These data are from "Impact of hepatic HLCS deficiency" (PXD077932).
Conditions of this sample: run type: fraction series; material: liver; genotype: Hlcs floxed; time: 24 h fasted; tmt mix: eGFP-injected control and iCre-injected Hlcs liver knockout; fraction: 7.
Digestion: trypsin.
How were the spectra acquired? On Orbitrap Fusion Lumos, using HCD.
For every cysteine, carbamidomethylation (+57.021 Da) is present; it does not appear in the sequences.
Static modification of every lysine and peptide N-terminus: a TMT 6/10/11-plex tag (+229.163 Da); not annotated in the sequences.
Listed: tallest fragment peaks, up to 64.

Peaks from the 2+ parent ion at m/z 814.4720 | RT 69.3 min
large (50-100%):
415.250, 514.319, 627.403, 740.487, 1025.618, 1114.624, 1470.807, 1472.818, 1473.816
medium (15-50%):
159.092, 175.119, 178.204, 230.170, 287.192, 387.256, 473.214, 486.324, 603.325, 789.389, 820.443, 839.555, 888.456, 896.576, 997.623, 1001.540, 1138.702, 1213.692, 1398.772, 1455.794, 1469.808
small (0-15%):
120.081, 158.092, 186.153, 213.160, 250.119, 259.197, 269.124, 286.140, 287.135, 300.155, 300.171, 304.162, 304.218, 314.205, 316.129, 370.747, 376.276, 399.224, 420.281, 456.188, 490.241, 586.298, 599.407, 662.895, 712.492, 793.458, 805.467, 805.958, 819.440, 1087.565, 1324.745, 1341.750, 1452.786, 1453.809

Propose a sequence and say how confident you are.
GQVLLVGELWER
Confidence: 0.99

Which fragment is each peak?
- y1-NH3, 158.09
- immonium W, 159.09
- y1, 175.12
- internal-VL, 213.16
- tag ion, 230.17
- a1, 259.20
- internal-VGE, 286.14
- y2-NH3, 287.14
- b1, 287.19
- internal-GEL, 300.16
- internal-LW, 300.17
- y2, 304.16
- internal-WE, 316.13
- a2, 387.26
- internal-LVGE, 399.22
- b2, 415.25
- y3-NH3, 473.21
- a3, 486.32
- y3, 490.24
- b3, 514.32
- y4-NH3, 586.30
- a4, 599.41
- y4, 603.33
- b4, 627.40
- a5, 712.49
- b5, 740.49
- y6, 789.39
- prec-H2O²⁺, 805.47
- prec-NH3²⁺, 805.96
- b6, 839.56
- y7, 888.46
- b7, 896.58
- a8, 997.62
- y8, 1001.54
- b8, 1025.62
- y9, 1114.62
- b9, 1138.70
- y10, 1213.69
- y11, 1341.75